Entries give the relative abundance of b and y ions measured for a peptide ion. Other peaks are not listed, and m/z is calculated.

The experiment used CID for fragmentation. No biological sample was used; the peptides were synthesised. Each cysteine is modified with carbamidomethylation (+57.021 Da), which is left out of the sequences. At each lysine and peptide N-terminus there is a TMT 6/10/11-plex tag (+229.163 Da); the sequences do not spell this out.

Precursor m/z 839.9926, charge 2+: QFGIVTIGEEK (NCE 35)
358.229	430	b1
376.276	300	y1
505.297	589	b2
562.319	500	b3
634.361	130	y3
675.403	799	b4
691.382	999	y4
774.471	709	b5
804.466	340	y5
875.519	370	b6
905.514	799	y6
988.603	230	b7
1004.583	719	y7
1045.624	100	b8
1117.667	130	y8
1174.667	669	b9
1303.710	230	b10
1321.756	549	y10

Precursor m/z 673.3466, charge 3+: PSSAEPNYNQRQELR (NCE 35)
288.203	423	y2
414.255	33	b2
415.236	22	y6(2+)
417.246	22	y3
472.257	22	y7(2+)
501.287	65	b3
545.304	87	y4
553.789	33	y8(2+)
572.324	163	b4
610.810	22	y9(2+)
659.337	825	y10(2+)
701.367	739	b5
723.858	11	y11(2+)
737.368	76	b11(2+)
759.376	43	y12(2+)
801.397	119	b12(2+)
802.892	43	y13(2+)
829.464	11	y6
846.408	76	y14(2+)
865.918	999	b13(2+)
912.462	76	b7
922.460	369	b14(2+)
1075.526	22	b8
1189.569	22	b9
1317.666	22	y10

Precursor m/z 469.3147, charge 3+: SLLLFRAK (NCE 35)
188.642	20	y1(2+)
224.160	10	y2(2+)
302.211	40	y3(2+)
317.202	70	b1
375.745	70	y4(2+)
376.276	500	y1
430.286	200	b2
432.287	60	y5(2+)
447.313	999	y2
480.316	569	b6(2+)
488.829	120	y6(2+)
515.834	90	b7(2+)
543.370	729	b3
545.371	220	y7(2+)
603.414	20	y3
656.454	759	b4
750.482	10	y4
803.523	110	b5
863.566	10	y5

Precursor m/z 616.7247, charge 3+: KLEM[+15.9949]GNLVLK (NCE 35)
376.276	333	y1
415.281	500	b3(2+)
489.360	833	y2
574.331	666	b6(2+)
588.428	999	y3
630.873	500	b7(2+)
680.407	333	b8(2+)
701.512	166	y4
736.949	166	b9(2+)
815.555	333	y5

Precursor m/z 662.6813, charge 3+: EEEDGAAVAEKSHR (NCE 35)
312.178	20	y2
359.213	50	b1
378.738	170	y4(2+)
399.210	30	y3
443.259	20	y5(2+)
478.777	50	y6(2+)
488.255	70	b2
528.312	50	y7(2+)
563.830	70	y8(2+)
599.349	90	y9(2+)
617.298	80	b3
627.859	999	y10(2+)
685.373	130	y11(2+)
732.325	440	b4
749.894	120	y12(2+)
756.468	40	y4
789.346	40	b5
794.417	150	b11(2+)
814.416	150	y13(2+)
837.933	60	b12(2+)
860.383	80	b6
885.510	50	y5
906.462	619	b13(2+)
931.421	110	b7
956.547	60	y6
1030.489	40	b8
1055.616	10	y7
1101.526	30	b9
1230.569	40	b10
1254.712	10	y10

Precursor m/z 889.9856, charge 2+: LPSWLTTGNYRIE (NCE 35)
343.254	420	b1
417.246	10	y3
440.307	10	b2
527.339	40	b3
580.309	40	y4
670.336	10	y11(2+)
694.352	30	y5
713.418	110	b4
718.862	60	y12(2+)
751.373	110	y6
759.917	539	b11(2+)
816.459	300	b12(2+)
826.502	220	b5
852.421	110	y7
927.550	70	b6
953.469	190	y8
1028.598	40	b7
1066.553	140	y9
1085.619	20	b8
1199.662	40	b9
1252.632	60	y10
1339.664	40	y11
1362.725	20	b10
1436.717	999	y12

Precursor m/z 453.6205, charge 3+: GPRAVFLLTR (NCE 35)
175.119	350	y1
270.676	749	b3(2+)
276.167	150	y2
287.192	180	b1
306.195	130	b4(2+)
325.205	40	y5(2+)
355.729	100	b5(2+)
384.244	30	b2
389.251	480	y3
429.263	320	b6(2+)
485.805	759	b7(2+)
502.335	539	y4
536.835	70	y9(2+)
542.347	999	b8(2+)
592.871	679	b9(2+)
649.403	679	y5
710.451	10	b5
748.472	150	y6
819.509	250	y7
857.519	40	b6
970.604	120	b7
1083.688	30	b8

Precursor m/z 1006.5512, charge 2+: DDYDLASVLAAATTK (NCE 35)
345.197	61	b1
376.276	489	y1
460.224	173	b2
477.323	92	y2
502.321	31	y8(2+)
545.837	51	y9(2+)
578.371	133	y3
581.356	10	y10(2+)
623.287	133	b3
637.898	31	y11(2+)
649.408	173	y4
695.411	102	y12(2+)
720.445	194	y5
738.314	999	b4
776.943	82	y13(2+)
791.482	235	y6
834.456	71	y14(2+)
851.398	265	b5
904.567	296	y7
922.436	122	b6
1009.468	31	b7
1090.667	194	y9
1108.536	71	b8
1161.704	224	y10
1221.620	143	b9
1274.788	785	y11
1292.657	163	b10
1363.694	71	b11
1389.815	112	y12
1434.731	61	b12
1535.779	31	b13
1552.878	112	y13
1636.827	133	b14
1667.905	41	y14

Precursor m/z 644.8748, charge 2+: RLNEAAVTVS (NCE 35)
205.118	11	y2
306.166	22	y3
386.271	22	b1
407.243	66	b5(2+)
442.761	209	b6(2+)
492.295	527	b7(2+)
499.355	22	b2
542.819	999	b8(2+)
592.353	933	b9(2+)
613.398	44	b3
742.441	55	b4
813.478	33	b5
884.515	121	b6
983.584	274	b7
1084.631	121	b8

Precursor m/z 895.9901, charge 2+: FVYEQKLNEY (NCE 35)
377.239	220	b1
448.258	50	y5(2+)
476.307	190	b2
627.368	310	b6(2+)
639.370	130	b3
683.910	370	b7(2+)
740.932	539	b8(2+)
768.413	280	b4
805.453	999	b9(2+)
1023.567	180	y6
1152.610	170	y7
1253.729	50	b6
1315.673	300	y8
1366.813	30	b7
1414.742	230	y9

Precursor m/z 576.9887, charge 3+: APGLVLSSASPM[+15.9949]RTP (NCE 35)
217.118	30	y2
301.207	10	b1
309.157	40	y5(2+)
352.673	20	y6(2+)
373.219	20	y3
455.282	10	b3
475.224	30	y9(2+)
520.255	50	y4
531.766	40	y10(2+)
568.366	110	b4
617.308	180	y5
666.353	10	y13(2+)
667.434	140	b5
704.340	180	y6
756.924	240	b13(2+)
775.377	50	y7
780.518	70	b6
807.448	999	b14(2+)
862.409	20	y8
867.550	20	b7
949.441	10	y9
1112.651	20	b10

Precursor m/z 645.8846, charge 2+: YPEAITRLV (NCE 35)
231.170	20	y2
387.271	10	y3
393.234	450	b1
449.771	10	y8(2+)
488.319	30	y4
530.803	470	b7(2+)
587.345	140	b8(2+)
601.403	20	y5
619.329	220	b3
672.440	280	y6
690.366	130	b4
801.483	20	y7
803.450	190	b5
898.536	999	y8
904.498	40	b6

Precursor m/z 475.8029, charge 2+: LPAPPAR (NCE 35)
175.119	60	y1
304.679	40	y6(2+)
343.209	500	y3
440.262	50	y4
511.299	180	y5
608.352	999	y6
776.487	100	b6